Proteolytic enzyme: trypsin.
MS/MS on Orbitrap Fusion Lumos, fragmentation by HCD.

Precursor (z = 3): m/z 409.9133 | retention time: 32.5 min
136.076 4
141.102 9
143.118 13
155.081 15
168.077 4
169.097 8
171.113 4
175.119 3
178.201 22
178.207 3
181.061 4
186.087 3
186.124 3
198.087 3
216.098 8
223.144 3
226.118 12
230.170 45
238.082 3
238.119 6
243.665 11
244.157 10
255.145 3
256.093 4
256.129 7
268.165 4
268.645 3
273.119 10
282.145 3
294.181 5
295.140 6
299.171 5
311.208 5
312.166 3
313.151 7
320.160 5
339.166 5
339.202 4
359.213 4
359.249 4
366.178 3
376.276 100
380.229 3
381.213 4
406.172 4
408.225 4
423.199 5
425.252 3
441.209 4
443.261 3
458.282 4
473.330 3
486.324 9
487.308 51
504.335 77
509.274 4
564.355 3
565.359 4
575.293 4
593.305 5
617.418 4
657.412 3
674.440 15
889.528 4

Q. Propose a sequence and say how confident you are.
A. IGPASQGLQK(tmt)
Confidence: almost certain

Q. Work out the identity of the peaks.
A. 141.10: PA-CO internal, 143.12: a2, 155.08: GP internal, 169.10: PA internal, 171.11: b2, 186.09: QG internal, 198.09: SQ-H2O internal, 216.10: SQ internal, 226.12: GPA internal, 230.17: tag ion, 238.12: PAS-H2O internal, 244.16: y2-NH3++, 256.13: PAS internal, 268.17: b3, 273.12: SQG internal, 299.17: QGL internal, 311.21: a4, 313.15: GPAS internal, 339.20: b4, 359.25: y1-NH3, 376.28: y1, 408.23: b5-H2O, 441.21: PASQG internal, 486.32: y2-H2O, 487.31: y2-NH3, 504.34: y2, 593.31: b7-H2O, 617.42: y3, 657.41: y4-NH3, 674.44: y4, 889.53: y6

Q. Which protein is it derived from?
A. Carbonic anhydrase 2 (Ca2, P00920), residues 149 to 158.